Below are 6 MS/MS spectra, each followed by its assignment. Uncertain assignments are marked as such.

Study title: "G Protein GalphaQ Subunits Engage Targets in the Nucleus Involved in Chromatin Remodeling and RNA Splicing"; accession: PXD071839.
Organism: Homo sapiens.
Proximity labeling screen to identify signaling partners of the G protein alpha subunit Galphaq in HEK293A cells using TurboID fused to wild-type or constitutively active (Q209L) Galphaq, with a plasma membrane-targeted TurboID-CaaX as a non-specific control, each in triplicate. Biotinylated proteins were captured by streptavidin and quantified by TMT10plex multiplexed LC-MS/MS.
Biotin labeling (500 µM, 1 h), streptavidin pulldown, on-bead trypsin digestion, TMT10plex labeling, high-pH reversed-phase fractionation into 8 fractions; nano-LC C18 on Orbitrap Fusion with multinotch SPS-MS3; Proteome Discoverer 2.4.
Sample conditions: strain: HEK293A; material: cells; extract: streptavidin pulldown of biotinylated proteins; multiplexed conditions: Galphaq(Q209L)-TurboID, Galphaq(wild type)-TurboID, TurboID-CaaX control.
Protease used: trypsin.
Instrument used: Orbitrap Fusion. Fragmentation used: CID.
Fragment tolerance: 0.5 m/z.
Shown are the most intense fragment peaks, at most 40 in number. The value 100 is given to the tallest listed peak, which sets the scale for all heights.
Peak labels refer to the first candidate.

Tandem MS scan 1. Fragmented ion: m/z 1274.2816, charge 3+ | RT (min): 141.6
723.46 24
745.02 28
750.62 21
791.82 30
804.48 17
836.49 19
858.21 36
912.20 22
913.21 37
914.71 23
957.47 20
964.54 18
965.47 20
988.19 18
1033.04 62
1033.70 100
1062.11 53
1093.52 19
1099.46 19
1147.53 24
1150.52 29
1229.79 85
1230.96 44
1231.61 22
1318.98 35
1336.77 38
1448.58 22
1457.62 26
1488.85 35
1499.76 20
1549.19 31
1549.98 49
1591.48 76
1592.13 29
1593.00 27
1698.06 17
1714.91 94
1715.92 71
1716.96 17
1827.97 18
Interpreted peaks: {"y(14)(2+)": 745.02, "b(10)(2+)": 750.62, "y(7)": 804.48, "b(5)": 836.49, "y(16)(2+)": 858.21, "y(17)(2+)": 914.71, "b(6)": 964.54, "y(18)(2+)": 988.19, "b(7)": 1150.52, "b(9)": 1336.77, "y(14)": 1488.85, "b(10)": 1499.76, "y(27)(2+)": 1549.98, "b(27)(2+)": 1698.06, "y(16)": 1714.91, "y(16) isotope": 1715.92, "y(17)": 1827.97}
Ranking:
1) (tmtpro)-VDSDDQWGEYSC(cam)VFLPEPMGTANIQLHGPPR via the M+1 peak [90%]
Monoisotopic mass: 3818.7993 Da; Source protein: Basigin (BSG, P35613); Location: 192-222; Observed mass: 3819.823 Da (M+1 peak)

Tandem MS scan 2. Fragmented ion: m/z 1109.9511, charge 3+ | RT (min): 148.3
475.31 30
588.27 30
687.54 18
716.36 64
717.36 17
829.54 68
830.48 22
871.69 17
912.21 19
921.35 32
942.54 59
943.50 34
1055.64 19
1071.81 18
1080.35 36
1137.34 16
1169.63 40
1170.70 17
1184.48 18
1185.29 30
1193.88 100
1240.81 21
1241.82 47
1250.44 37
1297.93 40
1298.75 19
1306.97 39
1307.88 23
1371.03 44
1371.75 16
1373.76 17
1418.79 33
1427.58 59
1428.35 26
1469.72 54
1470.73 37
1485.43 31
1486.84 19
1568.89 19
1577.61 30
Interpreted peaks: {"y(4)": 475.31, "y(5)": 588.27, "b(9)(2+)": 687.54, "y(6)": 716.36, "y(6) isotope": 717.36, "y(7)": 829.54, "y(7) isotope": 830.48, "b(13)-18(2+)": 871.69, "y(17)(2+)": 921.35, "y(8)": 942.54, "y(8) isotope": 943.50, "y(9)": 1055.64, "b(17)(2+)": 1080.35, "b(18)(2+)": 1137.34, "y(10)": 1169.63, "y(10) isotope": 1170.70, "b(19)(2+)": 1193.88, "y(11)": 1240.81, "b(20)(2+)": 1250.44, "b(21)-18(2+)": 1297.93, "b(21)(2+)": 1306.97, "b(22)(2+)": 1371.03, "y(22)(2+)": 1371.75, "b(9)": 1373.76, "b(23)(2+)": 1427.58, "y(13)": 1469.72, "y(13) isotope": 1470.73, "b(10)": 1486.84, "b(26)(2+)": 1577.61}
Ranking:
1) TIEELQNK(tmtpro)ILTATVDNANILLQIDNAR [99%]
Monoisotopic mass: 3326.8370 Da; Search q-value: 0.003; Source protein: Keratin, type I cytoskeletal 17 (KRT17, Q04695); Location: 137-163; Observed mass: 3326.831 Da

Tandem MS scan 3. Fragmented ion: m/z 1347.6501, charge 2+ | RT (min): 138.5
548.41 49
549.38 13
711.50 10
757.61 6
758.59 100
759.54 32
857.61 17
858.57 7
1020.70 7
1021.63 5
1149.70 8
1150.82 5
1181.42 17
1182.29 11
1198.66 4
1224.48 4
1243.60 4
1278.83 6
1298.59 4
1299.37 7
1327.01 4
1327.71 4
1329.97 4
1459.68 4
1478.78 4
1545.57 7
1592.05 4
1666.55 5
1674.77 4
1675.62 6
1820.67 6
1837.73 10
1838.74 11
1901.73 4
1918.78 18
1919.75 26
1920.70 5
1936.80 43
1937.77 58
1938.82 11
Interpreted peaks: {"y(2)": 548.41, "y(2) isotope": 549.38, "y(4)": 758.59, "y(4) isotope": 759.54, "y(5)": 857.61, "y(5) isotope": 858.57, "y(6)": 1020.70, "y(6) isotope": 1021.63, "y(7)": 1149.70, "y(7) isotope": 1150.82, "y(8)": 1278.83, "y(10)": 1478.78, "b(13)": 1545.57, "y(11)": 1592.05, "b(14)": 1674.77, "b(15)-17": 1820.67, "b(15)": 1837.73, "b(15) isotope": 1838.74, "b(16)-18": 1918.78, "b(16)-17": 1919.75, "b(16)-17 isotope": 1920.70, "b(16)": 1936.80, "b(16) isotope": 1937.77}
Ranking:
1) C(cam)DTYATEFDLEAEEYVPLPK(tmtpro) [90%]
Monoisotopic mass: 2693.2743 Da; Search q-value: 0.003; Source protein: RuvB-like 1 (RUVBL1, Q9Y265); Location: 206-225; Observed mass: 2693.286 Da

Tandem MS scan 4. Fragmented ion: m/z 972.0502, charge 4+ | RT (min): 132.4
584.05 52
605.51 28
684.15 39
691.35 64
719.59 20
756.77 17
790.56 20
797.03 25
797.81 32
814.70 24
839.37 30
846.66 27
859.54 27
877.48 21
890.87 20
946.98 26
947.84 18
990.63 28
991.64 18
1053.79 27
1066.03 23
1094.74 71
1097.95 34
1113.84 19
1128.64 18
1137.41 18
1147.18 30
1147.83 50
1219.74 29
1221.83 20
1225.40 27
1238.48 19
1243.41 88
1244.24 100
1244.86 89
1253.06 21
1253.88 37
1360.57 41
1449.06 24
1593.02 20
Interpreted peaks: none
Ranking: no confident match
Observed mass: 3884.172 Da

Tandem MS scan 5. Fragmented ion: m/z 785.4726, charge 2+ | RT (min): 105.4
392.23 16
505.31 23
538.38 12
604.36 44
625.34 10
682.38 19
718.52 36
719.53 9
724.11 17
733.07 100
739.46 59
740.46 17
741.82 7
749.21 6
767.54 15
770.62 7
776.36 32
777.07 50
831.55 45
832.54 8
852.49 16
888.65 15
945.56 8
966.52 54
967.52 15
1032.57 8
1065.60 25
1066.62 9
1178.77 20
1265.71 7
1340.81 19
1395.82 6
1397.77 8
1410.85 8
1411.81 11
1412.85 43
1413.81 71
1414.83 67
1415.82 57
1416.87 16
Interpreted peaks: {"b(1)": 392.23, "b(2)": 505.31, "y(2)": 538.38, "b(3)": 604.36, "y(3)": 625.34, "y(4)": 682.38, "b(4)": 718.52, "b(4) isotope": 719.53, "b(9)(2+)": 733.07, "y(5)": 739.46, "y(5) isotope": 740.46, "p-18(2+)": 776.36, "b(5)": 831.55, "b(5) isotope": 832.54, "y(6)": 852.49, "b(6)": 888.65, "b(7)": 945.56, "y(7)": 966.52, "y(7) isotope": 967.52, "b(8)": 1032.57, "y(8)": 1065.60, "y(8) isotope": 1066.62, "y(9)": 1178.77}
Ranking:
1) (tmtpro)-SLVNLGGSK(tmtpro)S [99%]
Monoisotopic mass: 1568.9383 Da; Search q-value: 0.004; Source protein: Keratin, type II cytoskeletal 1 (KRT1, P04264); Location: 66-75; Observed mass: 1568.931 Da

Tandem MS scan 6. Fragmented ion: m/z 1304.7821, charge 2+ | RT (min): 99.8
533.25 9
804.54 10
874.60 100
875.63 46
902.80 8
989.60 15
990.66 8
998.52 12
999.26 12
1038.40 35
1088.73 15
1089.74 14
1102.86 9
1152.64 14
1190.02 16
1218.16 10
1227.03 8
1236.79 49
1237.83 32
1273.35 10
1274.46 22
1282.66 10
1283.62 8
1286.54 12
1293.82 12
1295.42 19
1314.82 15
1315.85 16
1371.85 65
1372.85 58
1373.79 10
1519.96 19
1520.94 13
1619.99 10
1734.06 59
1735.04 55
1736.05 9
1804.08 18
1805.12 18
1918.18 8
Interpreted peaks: {"b(2)": 533.25, "b(5)": 804.54, "y(5)": 874.60, "y(5) isotope": 875.63, "y(11)(2+)": 902.80, "y(6)": 989.60, "y(6) isotope": 990.66, "y(14)(2+)": 1038.40, "y(7)": 1088.73, "y(15)(2+)": 1102.86, "b(6)": 1236.79, "b(6) isotope": 1237.83, "b(7)": 1293.82, "p-18(2+)": 1295.42, "y(9)": 1314.82, "y(10)": 1371.85, "y(10) isotope": 1372.85, "b(9)": 1519.96, "b(9) isotope": 1520.94, "b(11)": 1734.06, "b(11) isotope": 1735.04, "y(11)": 1804.08, "y(11) isotope": 1805.12}
Ranking:
1) (tmtpro)-VEGTLK(tmtpro)GPEVDLK(tmtpro)GPR via the M+1 peak [99%]
Monoisotopic mass: 2606.5577 Da; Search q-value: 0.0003; Source protein: Neuroblast differentiation-associated protein AHNAK (AHNAK, Q09666); Location: 4874-4889; Observed mass: 2607.550 Da (M+1 peak)